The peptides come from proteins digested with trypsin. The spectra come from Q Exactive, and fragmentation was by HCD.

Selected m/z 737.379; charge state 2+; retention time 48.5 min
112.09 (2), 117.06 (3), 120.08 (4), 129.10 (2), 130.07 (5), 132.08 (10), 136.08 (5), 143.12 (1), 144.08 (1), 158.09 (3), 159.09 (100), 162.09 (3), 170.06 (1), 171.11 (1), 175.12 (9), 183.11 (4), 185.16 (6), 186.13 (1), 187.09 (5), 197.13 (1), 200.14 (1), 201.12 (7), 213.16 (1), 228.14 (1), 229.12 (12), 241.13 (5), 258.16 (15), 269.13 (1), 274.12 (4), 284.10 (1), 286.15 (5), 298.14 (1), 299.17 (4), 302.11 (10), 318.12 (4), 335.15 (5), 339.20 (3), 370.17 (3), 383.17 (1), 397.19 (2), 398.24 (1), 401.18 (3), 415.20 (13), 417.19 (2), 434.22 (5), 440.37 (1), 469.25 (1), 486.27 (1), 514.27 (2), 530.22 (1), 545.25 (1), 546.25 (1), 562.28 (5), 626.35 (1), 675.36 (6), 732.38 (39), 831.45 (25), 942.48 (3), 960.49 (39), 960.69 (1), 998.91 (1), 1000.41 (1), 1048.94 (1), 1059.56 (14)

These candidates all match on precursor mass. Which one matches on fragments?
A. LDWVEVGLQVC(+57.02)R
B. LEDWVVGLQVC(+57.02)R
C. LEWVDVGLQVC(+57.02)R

LDWVEVGLQVC(+57.02)R, option A. Matches (b and y ions) = 12 for A, 7 for B and 7 for C.

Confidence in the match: 99%
What each peak is: imm(W) 159.09, y8 960.49, y6 732.38, y7 831.45, int(WV-CO) 258.16, y9 1059.56, b3 415.20, b2 229.12, int(DW) 302.11, y1 175.12, a2 201.12, y5 675.36, y4 562.28, int(WV) 286.15, y2 335.15, y3 434.22, int(DW-CO) 274.12, y2-NH3 318.12, int(GLQ) 299.17, y8-H2O 942.48, int(DWV) 401.18, y1-NH3 158.09, b4 514.27, b3-H2O 397.19, imm(R-NH3) 112.09, y3-NH3 417.19, int(DWVE) 530.22, a4 486.27, int(QV-CO) 200.14, int(QV) 228.14, y4-NH3 545.25, int(VGLQ) 398.24, int(GL-CO) 143.12, int(GL) 171.11